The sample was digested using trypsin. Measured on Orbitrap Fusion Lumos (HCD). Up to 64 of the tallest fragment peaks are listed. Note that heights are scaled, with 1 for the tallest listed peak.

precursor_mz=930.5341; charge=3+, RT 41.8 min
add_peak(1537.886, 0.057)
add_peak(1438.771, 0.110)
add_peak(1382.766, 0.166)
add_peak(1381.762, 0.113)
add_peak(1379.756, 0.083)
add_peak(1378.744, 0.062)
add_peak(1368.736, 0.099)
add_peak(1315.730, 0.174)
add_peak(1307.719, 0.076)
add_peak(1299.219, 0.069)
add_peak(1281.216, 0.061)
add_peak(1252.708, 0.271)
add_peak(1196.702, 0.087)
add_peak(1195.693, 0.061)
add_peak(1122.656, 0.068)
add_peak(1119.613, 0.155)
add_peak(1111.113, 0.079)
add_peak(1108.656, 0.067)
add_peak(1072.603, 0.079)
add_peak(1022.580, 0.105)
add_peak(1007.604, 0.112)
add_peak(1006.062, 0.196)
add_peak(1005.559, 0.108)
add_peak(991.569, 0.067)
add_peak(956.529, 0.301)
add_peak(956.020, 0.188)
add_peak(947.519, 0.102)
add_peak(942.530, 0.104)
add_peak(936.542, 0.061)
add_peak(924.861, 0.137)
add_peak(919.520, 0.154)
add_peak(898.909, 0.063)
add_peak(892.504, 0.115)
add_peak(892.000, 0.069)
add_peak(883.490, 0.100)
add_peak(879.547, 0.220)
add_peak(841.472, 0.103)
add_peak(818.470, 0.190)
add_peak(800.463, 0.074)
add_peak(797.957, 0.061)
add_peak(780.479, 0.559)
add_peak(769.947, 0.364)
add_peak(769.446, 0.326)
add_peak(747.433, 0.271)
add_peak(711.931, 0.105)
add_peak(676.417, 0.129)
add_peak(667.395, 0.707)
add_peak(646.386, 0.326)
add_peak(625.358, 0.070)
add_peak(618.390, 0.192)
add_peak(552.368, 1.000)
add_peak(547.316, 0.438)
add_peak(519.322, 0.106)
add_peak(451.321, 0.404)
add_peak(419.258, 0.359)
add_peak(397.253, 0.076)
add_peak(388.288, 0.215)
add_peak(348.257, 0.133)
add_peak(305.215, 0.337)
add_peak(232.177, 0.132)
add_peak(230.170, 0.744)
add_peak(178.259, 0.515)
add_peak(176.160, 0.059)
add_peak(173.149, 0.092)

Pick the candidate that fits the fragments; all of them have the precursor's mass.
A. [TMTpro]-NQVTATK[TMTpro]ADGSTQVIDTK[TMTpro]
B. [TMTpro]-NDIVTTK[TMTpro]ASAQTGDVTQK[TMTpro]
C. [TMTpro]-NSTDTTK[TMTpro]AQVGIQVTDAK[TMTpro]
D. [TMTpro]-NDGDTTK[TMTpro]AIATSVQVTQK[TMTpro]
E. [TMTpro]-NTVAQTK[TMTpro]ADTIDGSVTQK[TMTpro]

Choice A ([TMTpro]-NQVTATK[TMTpro]ADGSTQVIDTK[TMTpro]).

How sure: secure, 99%
Peaks accounted for:
* 552.368 = y2
* 667.395 = y3
* 780.479 = y4
* 547.316 = b2
* 451.321 = y1
* 769.947 = b9++ iso1
* 419.258 = b1
* 305.215 = tag ion
* 646.386 = b3
* 769.446 = b9++
* 956.529 = b13++ iso1
* 747.433 = b4
* 1252.708 = y9
* 879.547 = y5
* 1006.062 = b14++ iso1
* 618.390 = a3
* 818.470 = b5
* 956.020 = b13++
* 1119.613 = b16++
* 919.520 = b6
* 924.861 = p-NH3+++
* 676.417 = b7++
* 892.504 = b12++ iso1
* 1007.604 = y6
* 1438.771 = y11
* 1005.559 = b14++
* 519.322 = a2
* 711.931 = b8++
* 841.472 = b11++
* 947.519 = b13-NH3++
* 883.490 = b12-NH3++
* 1196.702 = y8 iso1
* 1072.603 = y15++
* 1111.113 = b16-NH3++
* 800.463 = b5-H2O
* 892.000 = b12++
* 1108.656 = y7
* 797.957 = b10++
* 1195.693 = y8
* 1537.886 = b9